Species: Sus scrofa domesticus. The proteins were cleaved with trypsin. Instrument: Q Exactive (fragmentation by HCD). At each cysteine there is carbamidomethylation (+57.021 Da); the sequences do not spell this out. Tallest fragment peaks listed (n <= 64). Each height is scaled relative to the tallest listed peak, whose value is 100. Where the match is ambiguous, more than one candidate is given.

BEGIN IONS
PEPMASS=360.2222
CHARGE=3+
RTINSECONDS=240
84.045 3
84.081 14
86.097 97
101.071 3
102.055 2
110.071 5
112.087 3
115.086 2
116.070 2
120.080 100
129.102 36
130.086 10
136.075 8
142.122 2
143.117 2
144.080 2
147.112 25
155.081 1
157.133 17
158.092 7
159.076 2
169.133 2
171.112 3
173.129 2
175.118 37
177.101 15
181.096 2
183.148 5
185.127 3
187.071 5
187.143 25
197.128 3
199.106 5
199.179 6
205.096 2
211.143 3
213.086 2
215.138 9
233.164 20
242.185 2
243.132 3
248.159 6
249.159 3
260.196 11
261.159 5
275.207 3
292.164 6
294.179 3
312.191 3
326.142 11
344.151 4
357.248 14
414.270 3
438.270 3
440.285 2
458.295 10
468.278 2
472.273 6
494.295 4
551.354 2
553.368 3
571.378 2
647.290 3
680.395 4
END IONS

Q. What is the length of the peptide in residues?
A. The peptide has 9 residues.

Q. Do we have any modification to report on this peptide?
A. No, none to report.

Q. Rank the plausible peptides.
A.
1) ALTLEIYKK - 99%

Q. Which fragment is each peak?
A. imm(L/I) (86.097); y(1)-H2O (129.102); y(1) (147.112); a(2) (157.133); imm(K-NH3) (84.081); y(1)-NH3 (130.086); imm(Y) (136.075); y(5) (680.395); b(2) (185.127); y(3) (438.270); imm(E-H2O) (84.045); y(2) (275.207); y(4) (551.354); imm(E) (102.055)

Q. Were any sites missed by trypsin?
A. The missed-cleavage count is 1, with no cut after K8.

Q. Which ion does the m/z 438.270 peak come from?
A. The signal at m/z 438.270 is annotated y(3): the last 3 residues (YKK), charge 1+.

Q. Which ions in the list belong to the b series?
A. b2.

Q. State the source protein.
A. Creatine kinase M-type (CKM, Q5XLD3), residues 33 to 41.